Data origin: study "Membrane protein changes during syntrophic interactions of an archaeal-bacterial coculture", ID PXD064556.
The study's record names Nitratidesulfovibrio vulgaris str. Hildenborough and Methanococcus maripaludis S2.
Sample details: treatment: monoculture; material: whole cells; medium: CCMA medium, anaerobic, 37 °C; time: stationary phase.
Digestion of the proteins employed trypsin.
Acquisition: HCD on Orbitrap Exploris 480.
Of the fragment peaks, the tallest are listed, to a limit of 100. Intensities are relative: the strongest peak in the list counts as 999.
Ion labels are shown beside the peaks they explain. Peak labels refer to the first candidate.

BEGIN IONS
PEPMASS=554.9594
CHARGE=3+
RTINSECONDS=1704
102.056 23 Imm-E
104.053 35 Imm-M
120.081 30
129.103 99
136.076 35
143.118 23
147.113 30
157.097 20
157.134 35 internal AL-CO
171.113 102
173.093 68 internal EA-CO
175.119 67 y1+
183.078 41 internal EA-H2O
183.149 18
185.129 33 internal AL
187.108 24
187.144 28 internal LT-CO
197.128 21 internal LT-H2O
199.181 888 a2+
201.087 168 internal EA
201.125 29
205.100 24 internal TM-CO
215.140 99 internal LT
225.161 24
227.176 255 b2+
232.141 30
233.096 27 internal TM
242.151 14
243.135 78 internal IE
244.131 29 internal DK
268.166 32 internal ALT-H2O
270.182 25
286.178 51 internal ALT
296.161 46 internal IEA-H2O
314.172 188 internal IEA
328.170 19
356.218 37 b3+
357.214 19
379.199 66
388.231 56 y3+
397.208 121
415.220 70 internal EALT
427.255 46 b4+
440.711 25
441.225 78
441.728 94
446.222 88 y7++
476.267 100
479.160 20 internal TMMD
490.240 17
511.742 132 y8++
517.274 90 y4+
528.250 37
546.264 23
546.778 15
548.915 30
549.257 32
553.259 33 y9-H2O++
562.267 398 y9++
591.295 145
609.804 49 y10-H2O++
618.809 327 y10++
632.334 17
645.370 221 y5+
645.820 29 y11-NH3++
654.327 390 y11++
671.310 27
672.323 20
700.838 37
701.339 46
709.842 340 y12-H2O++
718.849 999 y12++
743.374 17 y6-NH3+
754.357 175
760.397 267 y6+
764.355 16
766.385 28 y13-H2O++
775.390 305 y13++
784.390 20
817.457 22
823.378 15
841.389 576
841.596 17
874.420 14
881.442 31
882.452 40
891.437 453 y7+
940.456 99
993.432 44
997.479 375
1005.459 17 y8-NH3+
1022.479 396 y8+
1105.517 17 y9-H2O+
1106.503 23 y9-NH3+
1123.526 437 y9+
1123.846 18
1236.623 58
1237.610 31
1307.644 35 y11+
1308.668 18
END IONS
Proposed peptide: IIEALTMMDKENVR [secure]
Mods: none; Mass error: +5.0 ppm; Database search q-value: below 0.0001; Protein's organism: Methanococcus maripaludis; Observed mass: 1661.856 Da
Probable co-eluting peptide: IGVSYDMLGR (2+), giving 171.11: b2+; 232.14: y2+; 270.18: b3+; 357.21: b4+; 476.27: y4+; 591.30: y5+; 754.36: y6+; 841.39: y7+; 940.46: y8+; 997.48: y9+